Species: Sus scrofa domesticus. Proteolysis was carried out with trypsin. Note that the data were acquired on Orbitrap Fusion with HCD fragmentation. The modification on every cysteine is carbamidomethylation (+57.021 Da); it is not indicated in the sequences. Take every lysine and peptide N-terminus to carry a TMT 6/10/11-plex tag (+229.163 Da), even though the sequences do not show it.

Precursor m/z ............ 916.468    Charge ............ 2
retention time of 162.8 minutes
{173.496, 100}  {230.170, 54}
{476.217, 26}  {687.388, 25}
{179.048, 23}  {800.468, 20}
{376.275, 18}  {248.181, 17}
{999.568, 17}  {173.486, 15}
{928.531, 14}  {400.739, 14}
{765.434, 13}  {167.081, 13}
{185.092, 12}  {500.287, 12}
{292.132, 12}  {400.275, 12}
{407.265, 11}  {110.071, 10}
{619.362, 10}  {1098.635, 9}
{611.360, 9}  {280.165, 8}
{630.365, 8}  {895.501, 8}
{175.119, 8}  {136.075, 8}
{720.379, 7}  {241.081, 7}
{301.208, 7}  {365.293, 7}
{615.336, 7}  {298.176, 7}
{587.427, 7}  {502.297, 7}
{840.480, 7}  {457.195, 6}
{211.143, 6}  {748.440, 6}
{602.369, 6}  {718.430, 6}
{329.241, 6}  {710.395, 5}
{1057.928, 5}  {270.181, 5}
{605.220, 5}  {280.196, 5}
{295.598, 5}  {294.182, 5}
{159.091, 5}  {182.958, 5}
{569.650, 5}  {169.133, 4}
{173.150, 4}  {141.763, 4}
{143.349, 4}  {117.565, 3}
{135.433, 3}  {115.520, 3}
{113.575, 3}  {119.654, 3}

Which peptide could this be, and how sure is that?
  AVTEGIQAVEEPSIC | 99%

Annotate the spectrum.
179.048 y1 | 292.132 y2 | 476.217 y4 | 301.208 b1 | 400.275 b2 | 630.365 b4 | 687.388 b5 | 800.468 b6 | 928.531 b7 | 999.568 b8 | 1098.635 b9 | 602.369 a4 | 280.165 int. PSI-H2O | 298.176 int. PSI | 230.170 whole tag

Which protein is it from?
NADH-ubiquinone oxidoreductase 75 kDa subunit, mitochondrial (NDUFS1, A0A8D1AAL8), residues 735 to 749 (other genes whose proteins hold it: 3).